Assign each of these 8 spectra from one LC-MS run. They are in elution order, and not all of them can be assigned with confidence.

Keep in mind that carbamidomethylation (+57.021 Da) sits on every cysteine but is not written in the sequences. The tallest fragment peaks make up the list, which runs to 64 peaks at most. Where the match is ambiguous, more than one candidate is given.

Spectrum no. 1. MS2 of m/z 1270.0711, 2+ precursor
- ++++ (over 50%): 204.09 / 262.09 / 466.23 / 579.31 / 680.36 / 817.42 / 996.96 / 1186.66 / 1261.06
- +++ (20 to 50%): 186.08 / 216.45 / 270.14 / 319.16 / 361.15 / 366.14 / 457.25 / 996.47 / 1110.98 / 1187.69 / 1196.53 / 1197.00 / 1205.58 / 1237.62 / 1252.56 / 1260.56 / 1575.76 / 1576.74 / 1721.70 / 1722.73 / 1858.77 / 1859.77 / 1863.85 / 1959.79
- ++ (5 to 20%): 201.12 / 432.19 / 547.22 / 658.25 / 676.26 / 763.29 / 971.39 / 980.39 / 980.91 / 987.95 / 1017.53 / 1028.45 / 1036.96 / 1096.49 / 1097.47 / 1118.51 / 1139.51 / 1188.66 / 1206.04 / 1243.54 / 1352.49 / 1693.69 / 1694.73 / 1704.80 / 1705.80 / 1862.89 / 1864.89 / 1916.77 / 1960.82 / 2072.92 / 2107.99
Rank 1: TCVADESAENCDK[+42.0470]SLHTLFGDK 90%
Share of listed intensity explained: 53%; Cleavages seen: 16 of 21; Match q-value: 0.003; From protein: Albumin (ALB, P02768); Protein's organism: Homo sapiens; Stretches of unproven order: T1-C2, E9-D12, S14-L15
Matched peaks:
- 319.16: y3
- 466.23: y4
- 579.31: y5
- 680.36: y6
- 817.42: y7
- 1017.53: y9
- 1187.69: y10
- 1705.80: y14
- 996.96: y17++
- 2107.99: y18
- 262.09: b2
- 361.15: b3
- 432.19: b4
- 547.22: b5
- 676.26: b6
- 763.29: b7
- 1352.49: b12
- 1722.73: b15
- 1859.77: b16
- 1960.82: b17
- 980.91: b17++
- 1110.98: b19++
- 1139.51: b20++
- 1197.00: b21++
- 987.95: y17-H2O++
- 658.25: b6-H2O
- 1028.45: b18-H2O++
- 1694.73: a15
- 1261.06: p-H2O++
- 201.12: internal SL

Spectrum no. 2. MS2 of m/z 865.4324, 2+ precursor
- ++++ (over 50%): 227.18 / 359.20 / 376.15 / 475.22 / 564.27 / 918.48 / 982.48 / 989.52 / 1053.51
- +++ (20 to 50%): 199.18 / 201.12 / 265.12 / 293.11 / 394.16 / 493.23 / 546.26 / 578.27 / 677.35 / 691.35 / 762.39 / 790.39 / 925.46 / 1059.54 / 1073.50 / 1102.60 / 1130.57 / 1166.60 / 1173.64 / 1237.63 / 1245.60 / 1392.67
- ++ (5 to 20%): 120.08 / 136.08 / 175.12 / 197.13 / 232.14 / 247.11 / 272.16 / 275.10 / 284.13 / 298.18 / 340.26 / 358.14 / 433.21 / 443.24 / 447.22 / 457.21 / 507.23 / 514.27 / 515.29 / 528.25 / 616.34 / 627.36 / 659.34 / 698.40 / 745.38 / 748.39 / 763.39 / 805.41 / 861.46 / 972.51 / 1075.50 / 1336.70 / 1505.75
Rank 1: [+42.0106]-SYTVAIAGYALAQM[+15.9949]GR 85%
Share of listed intensity explained: 69%; Cleavages seen: 13 of 15; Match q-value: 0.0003; From protein: Complement C3 (C3, P01024); Protein's organism: Homo sapiens; Stretches of unproven order: S1-Y2, Q13-M14
Matched peaks:
- 175.12: y1
- 232.14: y2
- 507.23: y4
- 578.27: y5
- 691.35: y6
- 762.39: y7
- 925.46: y8
- 982.48: y9
- 1053.51: y10
- 1166.60: y11
- 1237.63: y12
- 1336.70: y13
- 293.11: b2
- 394.16: b3
- 493.23: b4
- 564.27: b5
- 677.35: b6
- 748.39: b7
- 805.41: b8
- 443.24: y4-CH4SO
- 514.27: y5-CH4SO
- 627.36: y6-CH4SO
- 698.40: y7-CH4SO
- 861.46: y8-CH4SO
- 918.48: y9-CH4SO
- 989.52: y10-CH4SO
- 1102.60: y11-CH4SO
- 1173.64: y12-CH4SO
- 275.10: b2-H2O
- 376.15: b3-H2O
- 475.22: b4-H2O
- 546.26: b5-H2O
- 659.34: b6-H2O
- 265.12: a2
- 201.12: internal TV
- 272.16: internal TVA
- 136.08: Imm-Y

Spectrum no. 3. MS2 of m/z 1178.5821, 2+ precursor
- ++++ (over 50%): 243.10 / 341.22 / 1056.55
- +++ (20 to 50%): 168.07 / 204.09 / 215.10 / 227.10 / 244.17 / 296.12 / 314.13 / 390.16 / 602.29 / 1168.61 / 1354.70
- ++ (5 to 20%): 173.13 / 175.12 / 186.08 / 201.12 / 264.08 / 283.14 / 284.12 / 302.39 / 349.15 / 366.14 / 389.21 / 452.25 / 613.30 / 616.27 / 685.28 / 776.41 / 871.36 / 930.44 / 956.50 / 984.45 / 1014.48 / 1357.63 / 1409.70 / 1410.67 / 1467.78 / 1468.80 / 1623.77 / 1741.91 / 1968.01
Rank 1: [+26.0157]-SEFPESWLWNVEDLKEPPK 25%
Matched peaks:
- 244.17: y2
- 341.22: y3
- 1168.61: y10
- 1354.70: y11
- 1467.78: y12
- 243.10: b2
- 390.16: b3
- 616.27: b5
- 452.25: y4-H2O
- 685.28: b6-H2O
- 871.36: b7-H2O
- 984.45: b8-H2O
- 215.10: a2
- 227.10: internal PE
- 296.12: internal PES-H2O
- 314.13: internal PES
- 613.30: internal PESWL

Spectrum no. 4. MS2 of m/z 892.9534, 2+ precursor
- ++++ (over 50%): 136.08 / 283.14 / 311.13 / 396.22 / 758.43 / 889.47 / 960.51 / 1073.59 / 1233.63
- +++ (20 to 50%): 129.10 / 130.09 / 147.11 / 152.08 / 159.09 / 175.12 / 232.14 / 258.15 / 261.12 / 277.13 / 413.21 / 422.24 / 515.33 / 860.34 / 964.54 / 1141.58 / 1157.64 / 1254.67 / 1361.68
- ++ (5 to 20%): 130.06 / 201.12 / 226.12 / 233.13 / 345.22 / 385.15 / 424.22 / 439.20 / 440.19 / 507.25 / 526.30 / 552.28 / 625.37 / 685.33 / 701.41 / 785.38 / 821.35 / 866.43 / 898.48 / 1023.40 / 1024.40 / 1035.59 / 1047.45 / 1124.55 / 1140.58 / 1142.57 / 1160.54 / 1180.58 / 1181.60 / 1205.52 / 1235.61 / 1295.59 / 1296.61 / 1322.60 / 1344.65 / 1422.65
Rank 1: LGN[-17.0265]GVQCLAMGWGLLGR 70%
Matched peaks:
- 175.12: y1
- 232.14: y2
- 345.22: y3
- 515.33: y5
- 701.41: y6
- 758.43: y7
- 889.47: y8
- 960.51: y9
- 1073.59: y10
- 1233.63: y11
- 1361.68: y12
- 424.22: b5
- 552.28: b6
- 1344.65: y12-NH3
- 396.22: a5
- 311.13: internal GN[-17.0265]GV
- 159.09: Imm-W

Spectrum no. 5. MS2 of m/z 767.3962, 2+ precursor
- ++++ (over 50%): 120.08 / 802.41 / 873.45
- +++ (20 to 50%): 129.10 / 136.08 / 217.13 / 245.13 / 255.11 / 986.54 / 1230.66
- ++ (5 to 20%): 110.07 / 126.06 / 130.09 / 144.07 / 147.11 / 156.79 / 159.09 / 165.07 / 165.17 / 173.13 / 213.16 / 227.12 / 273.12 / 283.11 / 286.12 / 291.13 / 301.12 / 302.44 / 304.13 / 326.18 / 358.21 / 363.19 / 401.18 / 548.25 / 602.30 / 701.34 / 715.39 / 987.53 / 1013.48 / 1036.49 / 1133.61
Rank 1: [+27.9949]-QFPFLASIQNQGR 90%
Share of listed intensity explained: 60%; Cleavages seen: 7 of 12; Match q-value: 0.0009; From protein: Azurocidin (AZU1, P20160); Protein's organism: Homo sapiens; Stretches of unproven order: Q1-F2, Q9-R13
Matched peaks:
- 602.30: y5
- 715.39: y6
- 802.41: y7
- 873.45: y8
- 986.54: y9
- 1133.61: y10
- 1230.66: y11
- 304.13: b2
- 401.18: b3
- 548.25: b4
- 286.12: b2-H2O
- 217.13: internal FP-CO
- 245.13: internal FP
- 358.21: internal PFL
- 120.08: Imm-F

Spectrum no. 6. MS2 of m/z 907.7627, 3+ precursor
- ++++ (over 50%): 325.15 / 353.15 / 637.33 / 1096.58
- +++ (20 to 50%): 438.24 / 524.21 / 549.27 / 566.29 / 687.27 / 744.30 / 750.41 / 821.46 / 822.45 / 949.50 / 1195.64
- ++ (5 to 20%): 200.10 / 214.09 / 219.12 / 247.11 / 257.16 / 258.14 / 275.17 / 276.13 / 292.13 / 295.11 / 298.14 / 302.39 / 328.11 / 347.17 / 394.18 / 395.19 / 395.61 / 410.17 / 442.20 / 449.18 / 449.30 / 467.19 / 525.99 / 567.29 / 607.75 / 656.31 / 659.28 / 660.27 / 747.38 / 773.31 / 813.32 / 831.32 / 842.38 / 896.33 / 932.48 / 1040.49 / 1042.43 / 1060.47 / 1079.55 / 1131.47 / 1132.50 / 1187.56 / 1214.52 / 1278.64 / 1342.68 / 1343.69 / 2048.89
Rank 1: [+26.0157]-YYGGGYGSTQATFM[+15.9949]VFQALAQYQK 90%
Share of listed intensity explained: 79%; Cleavages seen: 18 of 23; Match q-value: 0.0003; Stretches of unproven order: Y1-Y2, T9-A11, T12-F13, Q23-K24
Matched peaks:
- 275.17: y2
- 438.24: y3
- 566.29: y4
- 637.33: y5
- 750.41: y6
- 821.46: y7
- 949.50: y8
- 1096.58: y9
- 1195.64: y10
- 1342.68: y11
- 353.15: b2
- 410.17: b3
- 467.19: b4
- 524.21: b5
- 687.27: b6
- 744.30: b7
- 831.32: b8
- 1131.47: b11
- 257.16: y2-H2O
- 258.14: y2-NH3
- 549.27: y4-NH3
- 932.48: y8-NH3
- 1079.55: y9-NH3
- 449.18: b4-H2O
- 813.32: b8-H2O
- 1042.43: b10-H2O
- 1214.52: b12-H2O
- 325.15: a2
- 659.28: a6
- 200.10: internal QA
- 219.12: internal M[+15.9949]V-CO
- 247.11: internal M[+15.9949]V
- 276.13: internal FQ
- 292.13: internal QY
- 295.11: internal FM[+15.9949]
- 347.17: internal FQA
- 394.18: internal FM[+15.9949]V
- 1343.69: y11 iso1

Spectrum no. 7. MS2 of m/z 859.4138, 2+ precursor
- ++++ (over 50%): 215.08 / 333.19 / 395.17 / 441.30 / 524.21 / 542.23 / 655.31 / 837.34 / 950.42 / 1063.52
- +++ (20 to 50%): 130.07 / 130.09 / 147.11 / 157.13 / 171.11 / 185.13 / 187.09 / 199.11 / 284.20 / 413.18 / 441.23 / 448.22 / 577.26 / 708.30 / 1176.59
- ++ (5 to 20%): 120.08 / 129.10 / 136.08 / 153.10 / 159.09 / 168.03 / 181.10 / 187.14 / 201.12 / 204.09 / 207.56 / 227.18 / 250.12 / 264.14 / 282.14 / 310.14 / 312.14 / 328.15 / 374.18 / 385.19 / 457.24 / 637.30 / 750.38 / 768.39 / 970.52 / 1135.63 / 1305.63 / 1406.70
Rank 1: [+26.0157]-MGPTELLIEMEDWK 85%
Share of listed intensity explained: 74%; Cleavages seen: 12 of 13; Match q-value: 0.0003; From protein: Fibrinogen beta chain (FGB, P02675); Protein's organism: Homo sapiens; Stretches of unproven order: M1-G2
Matched peaks:
- 147.11: y1
- 333.19: y2
- 448.22: y3
- 577.26: y4
- 708.30: y5
- 837.34: y6
- 950.42: y7
- 1063.52: y8
- 1176.59: y9
- 1305.63: y10
- 1406.70: y11
- 215.08: b2
- 312.14: b3
- 413.18: b4
- 542.23: b5
- 655.31: b6
- 768.39: b7
- 129.10: y1-H2O
- 130.09: y1-NH3
- 395.17: b4-H2O
- 637.30: b6-H2O
- 750.38: b7-H2O
- 130.07: a1
- 187.09: a2
- 385.19: a4
- 171.11: internal PT-CO
- 181.10: internal PT-H2O
- 199.11: internal PT
- 227.18: internal LL
- 310.14: internal PTE-H2O
- 328.15: internal PTE
- 374.18: internal IEM
- 441.23: internal PTEL
- 159.09: Imm-W

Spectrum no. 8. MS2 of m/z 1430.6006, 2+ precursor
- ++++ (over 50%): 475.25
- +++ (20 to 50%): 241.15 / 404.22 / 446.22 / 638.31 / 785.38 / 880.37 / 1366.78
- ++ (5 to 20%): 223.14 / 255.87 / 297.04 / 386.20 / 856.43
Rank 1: [+26.0157]-LTYAYFAGGDAGDAFDGFDFGDDPSDK 40%
Matched peaks:
- 446.22: y4
- 880.37: y8
- 241.15: b2
- 404.22: b3
- 475.25: b4
- 638.31: b5
- 785.38: b6
- 856.43: b7
- 223.14: b2-H2O
- 386.20: b3-H2O

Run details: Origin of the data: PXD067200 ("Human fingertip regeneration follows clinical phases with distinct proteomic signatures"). Source organism: Homo sapiens. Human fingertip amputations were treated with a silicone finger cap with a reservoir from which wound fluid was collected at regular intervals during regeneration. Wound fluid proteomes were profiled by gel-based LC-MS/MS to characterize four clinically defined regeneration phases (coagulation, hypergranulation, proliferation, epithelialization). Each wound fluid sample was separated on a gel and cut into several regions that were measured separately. The sample: material: wound fluid; clinical group: fingertip amputation wound; treatment: silicone finger cap. Proteolytic enzyme: trypsin. Instrument: Q Exactive HF.